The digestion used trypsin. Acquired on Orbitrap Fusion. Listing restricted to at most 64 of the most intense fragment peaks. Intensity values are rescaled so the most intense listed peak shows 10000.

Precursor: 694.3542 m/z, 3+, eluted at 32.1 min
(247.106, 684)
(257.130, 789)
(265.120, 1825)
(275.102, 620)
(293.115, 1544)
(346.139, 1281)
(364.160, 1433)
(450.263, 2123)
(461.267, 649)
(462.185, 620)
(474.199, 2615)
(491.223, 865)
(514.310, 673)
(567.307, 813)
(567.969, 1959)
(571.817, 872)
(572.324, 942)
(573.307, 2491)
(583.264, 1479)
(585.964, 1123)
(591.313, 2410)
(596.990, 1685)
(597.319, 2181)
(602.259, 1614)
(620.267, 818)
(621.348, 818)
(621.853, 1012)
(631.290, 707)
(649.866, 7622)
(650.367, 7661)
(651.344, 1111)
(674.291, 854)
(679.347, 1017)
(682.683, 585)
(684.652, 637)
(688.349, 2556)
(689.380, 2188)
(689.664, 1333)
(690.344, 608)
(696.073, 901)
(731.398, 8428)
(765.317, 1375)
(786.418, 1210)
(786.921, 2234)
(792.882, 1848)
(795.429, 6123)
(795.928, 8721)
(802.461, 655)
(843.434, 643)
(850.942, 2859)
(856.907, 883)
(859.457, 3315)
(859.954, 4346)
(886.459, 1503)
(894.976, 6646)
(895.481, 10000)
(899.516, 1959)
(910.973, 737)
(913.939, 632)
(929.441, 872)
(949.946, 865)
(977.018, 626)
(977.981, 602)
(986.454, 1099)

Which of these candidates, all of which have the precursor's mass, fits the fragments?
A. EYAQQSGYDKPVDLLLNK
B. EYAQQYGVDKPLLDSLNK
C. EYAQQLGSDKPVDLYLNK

B. Match counts for b and y ions: 7 for A, 15 for B and 7 for C.

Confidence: 0.99
Peak identities: 265.120 a2 | 275.102 b2-H2O | 293.115 b2 | 346.139 b3-H2O | 450.263 y8 2+ | 461.267 y4 | 474.199 b4-H2O | 491.223 internal YAQQ | 514.310 y9 2+ | 571.817 y10 2+ | 572.324 y10 2+ M+1 | 573.307 y15 3+ | 583.264 b10-NH3 2+ | 596.990 y16 3+ | 597.319 y16 3+ M+1 | 602.259 b5-H2O | 620.267 b5 | 621.348 y11 2+ | 621.853 y11 2+ M+1 | 631.290 b11-H2O 2+ | 649.866 y12 2+ | 650.367 y12 2+ M+1 | 651.344 y17 3+ | 688.349 parent-H2O 3+ | 689.380 y6 | 731.398 y13 2+ | 765.317 b6-H2O | 786.418 y14-H2O 2+ | 786.921 y14-NH3 2+ | 795.429 y14 2+ | 795.928 y14 2+ M+1 | 802.461 y7 | 850.942 y15-NH3 2+ | 859.457 y15 2+ | 859.954 y15 2+ M+1 | 886.459 y16-NH3 2+ | 894.976 y16 2+ | 895.481 y16 2+ M+1 | 899.516 y8